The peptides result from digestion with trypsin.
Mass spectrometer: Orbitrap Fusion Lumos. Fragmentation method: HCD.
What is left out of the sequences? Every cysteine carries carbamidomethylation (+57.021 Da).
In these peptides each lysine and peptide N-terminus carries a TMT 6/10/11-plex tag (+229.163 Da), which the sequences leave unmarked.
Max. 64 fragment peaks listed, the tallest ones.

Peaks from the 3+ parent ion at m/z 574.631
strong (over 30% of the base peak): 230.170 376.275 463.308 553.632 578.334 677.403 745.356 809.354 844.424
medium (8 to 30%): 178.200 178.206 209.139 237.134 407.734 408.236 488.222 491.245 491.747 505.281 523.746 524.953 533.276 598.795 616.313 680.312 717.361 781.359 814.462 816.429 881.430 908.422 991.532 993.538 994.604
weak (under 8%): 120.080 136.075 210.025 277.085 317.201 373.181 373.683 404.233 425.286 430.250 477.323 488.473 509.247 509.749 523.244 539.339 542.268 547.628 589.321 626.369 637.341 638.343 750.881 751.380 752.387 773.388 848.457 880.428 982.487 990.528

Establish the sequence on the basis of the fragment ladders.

With m/z 574.631 and charge 3+, the precursor has a neutral mass of 1720.871 Da.

y series, C-terminal end first, starting from the mass of water plus a proton (19.018):
y1 376.275: +357.257 = K(+229.16)
y2 463.308: +87.033 = S
y3 578.334: +115.026 = D
y4 677.403: +99.069 = V
y5 814.462: +137.059 = H
Subtracting the last y ion from MH+: 907.42 = unidentified residues

The b ions, taken from the N-terminus, build up from a proton (1.007):
b1 317.201: +316.194 = S with the terminal +229.16
b2 404.233: +87.032 = S
b3 533.276: +129.043 = E
b4 680.312: +147.036 = M(+15.99)
b5 809.354: +129.042 = E
b6 908.422: +99.068 = V

Peptide: SSEM[Oxidation]EVHVDSK | calculated mass: 1720.871 Da.

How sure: 99%
Peak assignments: VH-CO internal at 209.139; cleaved tag at 230.170; VH internal at 237.134; EM[Oxidation] internal at 277.085; b1 at 317.201; y1 at 376.275; b2 at 404.233; y5++ at 407.734; y2 at 463.308; a3 at 505.281; b7++ at 523.244; b3 at 533.276; y3 at 578.334; b4-CH4SO at 616.313; y4 at 677.403; b4 at 680.312; b5-CH4SO at 745.356; a5 at 781.359; b5 at 809.354; y5 at 814.462; b6-CH4SO at 844.424; a6 at 880.428; a6 isotope at 881.430; b6 at 908.422